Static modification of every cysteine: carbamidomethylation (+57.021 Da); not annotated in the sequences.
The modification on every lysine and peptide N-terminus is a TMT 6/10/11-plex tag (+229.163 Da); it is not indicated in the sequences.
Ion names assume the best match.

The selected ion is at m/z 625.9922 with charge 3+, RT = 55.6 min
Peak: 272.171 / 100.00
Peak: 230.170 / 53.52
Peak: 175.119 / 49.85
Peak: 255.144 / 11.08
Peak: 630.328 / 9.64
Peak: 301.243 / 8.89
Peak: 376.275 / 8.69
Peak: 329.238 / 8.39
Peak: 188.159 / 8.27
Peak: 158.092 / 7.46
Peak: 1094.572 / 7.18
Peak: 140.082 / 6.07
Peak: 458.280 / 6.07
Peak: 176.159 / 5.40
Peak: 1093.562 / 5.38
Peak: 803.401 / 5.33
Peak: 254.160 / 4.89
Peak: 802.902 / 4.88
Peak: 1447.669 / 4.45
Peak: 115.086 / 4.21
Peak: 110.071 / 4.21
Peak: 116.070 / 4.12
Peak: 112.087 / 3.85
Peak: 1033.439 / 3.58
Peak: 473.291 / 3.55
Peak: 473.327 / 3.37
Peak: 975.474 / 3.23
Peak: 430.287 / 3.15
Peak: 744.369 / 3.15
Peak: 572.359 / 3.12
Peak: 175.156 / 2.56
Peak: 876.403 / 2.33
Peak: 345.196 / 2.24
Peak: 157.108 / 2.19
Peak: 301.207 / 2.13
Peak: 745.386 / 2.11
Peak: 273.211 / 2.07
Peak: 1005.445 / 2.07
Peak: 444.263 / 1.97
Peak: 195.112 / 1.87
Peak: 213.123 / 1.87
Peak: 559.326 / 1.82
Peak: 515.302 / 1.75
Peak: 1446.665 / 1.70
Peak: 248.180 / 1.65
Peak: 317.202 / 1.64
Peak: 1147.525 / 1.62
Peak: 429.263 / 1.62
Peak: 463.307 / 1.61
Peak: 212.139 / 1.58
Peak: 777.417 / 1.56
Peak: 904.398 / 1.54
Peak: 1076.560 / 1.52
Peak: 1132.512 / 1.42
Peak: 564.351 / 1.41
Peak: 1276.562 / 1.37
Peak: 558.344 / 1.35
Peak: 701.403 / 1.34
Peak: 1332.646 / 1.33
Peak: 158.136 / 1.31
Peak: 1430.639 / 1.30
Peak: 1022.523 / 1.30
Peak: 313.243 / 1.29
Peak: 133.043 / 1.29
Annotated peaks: immonium R-NH3 = 112.087, immonium C(cam) = 133.043, y1-H2O+ = 157.108, y1-NH3+ = 158.092, y1+ = 175.119, whole tag = 230.170, y2-H2O+ = 254.160, y2-NH3+ = 255.144, y2+ = 272.171, a1+ = 301.243, b1+ = 329.238, a2+ = 430.287, b2+ = 458.280, KD internal = 473.291, b3+ = 515.302, VKD internal = 572.359, b4+ = 630.328, EVKD internal = 701.403, b5+ = 744.369, b9++ = 745.386, b10++ = 802.902, b10++ isotope = 803.401, a6+ = 876.403, b6+ = 904.398, a7+ = 1005.445, b7+ = 1033.439, b8+ = 1132.512
Best hit: VEGDNCEVKDPR
Posterior probability: 99%
Alternatives: none close
Chemical formula: C72[13C]8H132N20[15N]2O27S; Calculated monoisotopic mass: 1874.9562 Da; Mass error: -0.8 ppm; Share of listed intensity explained: 74%; Source protein: Cation-independent mannose-6-phosphate receptor (IGF2R, P11717); Species: Homo sapiens; Observed mass: 1874.955 Da; Order not shown by the fragments: none

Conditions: The sample derives from Homo sapiens. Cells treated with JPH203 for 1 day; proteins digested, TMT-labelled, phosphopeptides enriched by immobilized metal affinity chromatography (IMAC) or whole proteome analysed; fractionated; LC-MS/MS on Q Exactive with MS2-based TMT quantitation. The sample: strain: KKU-213; material: biliary tract cancer cells; extract: whole proteome. The digest was prepared with trypsin. The mass spectrometer was Q Exactive.